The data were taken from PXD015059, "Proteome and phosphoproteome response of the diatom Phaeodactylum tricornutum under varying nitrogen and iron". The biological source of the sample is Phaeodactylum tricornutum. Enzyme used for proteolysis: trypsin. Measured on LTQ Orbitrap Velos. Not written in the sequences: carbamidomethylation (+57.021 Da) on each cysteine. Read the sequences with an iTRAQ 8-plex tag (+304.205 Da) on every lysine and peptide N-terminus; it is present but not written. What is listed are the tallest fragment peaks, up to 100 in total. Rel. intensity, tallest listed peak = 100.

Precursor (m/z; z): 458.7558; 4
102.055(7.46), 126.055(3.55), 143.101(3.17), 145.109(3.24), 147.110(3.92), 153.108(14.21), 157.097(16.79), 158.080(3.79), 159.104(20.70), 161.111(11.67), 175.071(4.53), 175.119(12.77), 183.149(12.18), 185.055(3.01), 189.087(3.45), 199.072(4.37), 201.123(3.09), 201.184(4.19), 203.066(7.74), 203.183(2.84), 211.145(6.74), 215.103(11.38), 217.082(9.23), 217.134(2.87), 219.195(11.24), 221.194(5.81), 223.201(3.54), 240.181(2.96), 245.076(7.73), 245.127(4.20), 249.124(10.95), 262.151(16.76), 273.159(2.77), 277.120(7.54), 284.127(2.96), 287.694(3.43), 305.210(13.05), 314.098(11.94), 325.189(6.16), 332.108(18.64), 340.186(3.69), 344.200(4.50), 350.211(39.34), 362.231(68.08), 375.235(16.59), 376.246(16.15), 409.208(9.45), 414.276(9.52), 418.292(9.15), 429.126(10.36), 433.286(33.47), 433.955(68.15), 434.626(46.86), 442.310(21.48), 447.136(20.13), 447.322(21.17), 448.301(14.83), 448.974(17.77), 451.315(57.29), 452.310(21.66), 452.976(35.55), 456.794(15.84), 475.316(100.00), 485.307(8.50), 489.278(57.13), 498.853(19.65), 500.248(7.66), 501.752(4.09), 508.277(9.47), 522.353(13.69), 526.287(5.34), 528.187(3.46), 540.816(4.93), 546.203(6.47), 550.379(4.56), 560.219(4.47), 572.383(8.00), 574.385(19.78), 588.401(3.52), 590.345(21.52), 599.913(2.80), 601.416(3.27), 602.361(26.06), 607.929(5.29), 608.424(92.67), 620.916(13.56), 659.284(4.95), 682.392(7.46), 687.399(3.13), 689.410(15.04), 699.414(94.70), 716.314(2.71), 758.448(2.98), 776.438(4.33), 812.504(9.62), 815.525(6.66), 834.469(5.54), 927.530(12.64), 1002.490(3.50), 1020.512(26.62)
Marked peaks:
m/z 175.119: y1
m/z 262.151: y2
m/z 375.235: y3
m/z 489.278: y4
m/z 602.361: y5
m/z 699.414: y6
m/z 350.211: y6(2+)
m/z 812.504: y7
m/z 927.530: y8
m/z 362.231: b1
m/z 475.316: b2
m/z 574.385: b3
m/z 689.410: b4
m/z 776.438: b5
m/z 1020.512: b7
m/z 245.127: y2-17
m/z 682.392: y6-17
m/z 447.322: a2
m/z 314.098: int DSE-18
m/z 325.189: int PLN
m/z 332.108: int DSE
m/z 447.136: int DSED
m/z 102.055: Imm-E
m/z 305.210: intact tag
ID: GIVDSEDLPLNISR
Confidence in the match: 99%
Chemical formula: C72[13C]7H134N21[15N]O27
Monoisotopic mass: 1830.9994 Da
Mass error: -2.9 ppm
Share of listed intensity explained: 42%
Cleavages seen: 13 of 13
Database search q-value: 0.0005
Source protein: Histidine kinase/HSP90-like ATPase domain-containing protein (PHATRDRAFT_55230, B7GES3)
Taxon: Phaeodactylum tricornutum
Measured neutral mass: 1830.994 Da
Order not fixed by the main ion series: none